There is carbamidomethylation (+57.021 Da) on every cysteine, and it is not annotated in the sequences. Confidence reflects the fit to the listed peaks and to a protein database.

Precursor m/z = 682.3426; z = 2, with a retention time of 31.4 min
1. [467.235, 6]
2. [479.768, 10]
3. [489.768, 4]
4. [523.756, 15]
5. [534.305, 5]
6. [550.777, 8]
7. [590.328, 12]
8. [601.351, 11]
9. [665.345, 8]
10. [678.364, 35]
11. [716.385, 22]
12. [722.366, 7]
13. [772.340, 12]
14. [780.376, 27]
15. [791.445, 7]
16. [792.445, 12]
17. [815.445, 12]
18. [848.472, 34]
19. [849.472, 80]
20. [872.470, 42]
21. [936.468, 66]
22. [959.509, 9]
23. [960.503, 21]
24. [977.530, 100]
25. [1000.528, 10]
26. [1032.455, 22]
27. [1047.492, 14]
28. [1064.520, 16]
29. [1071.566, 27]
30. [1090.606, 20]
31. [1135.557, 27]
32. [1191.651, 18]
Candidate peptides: {"EVAQGVDMM(ox)IVR": 0.90, "EVAQGVDM(ox)MIVR": 0.05}
Mods: oxidation on M9
Chemical formula: C56H98N16O19S2
Calculated monoisotopic mass: 1362.6636 Da
Mass error: +5.2 ppm
Precursor neutral mass: 1362.671 Da
Ions assigned, taking the likeliest candidate: [(534.305, "y4"), (665.345, "y5"), (780.376, "y6"), (936.468, "y8"), (1064.520, "y9"), (1135.557, "y10"), (601.351, "y5-CH4SO"), (815.445, "y7-CH4SO"), (872.470, "y8-CH4SO"), (1000.528, "y9-CH4SO"), (1047.492, "y9-NH3"), (523.756, "y9-H2O++"), (1071.566, "y10-CH4SO")]

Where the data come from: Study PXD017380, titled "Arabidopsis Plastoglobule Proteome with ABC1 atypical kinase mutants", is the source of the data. Sample source (organism): Arabidopsis thaliana. Experimental condition: strain: Col-0; time: 2.5 weeks growth; medium: soil, 16 hour photoperiod. Digestion of the proteins employed trypsin. Acquisition was done on Q Exactive.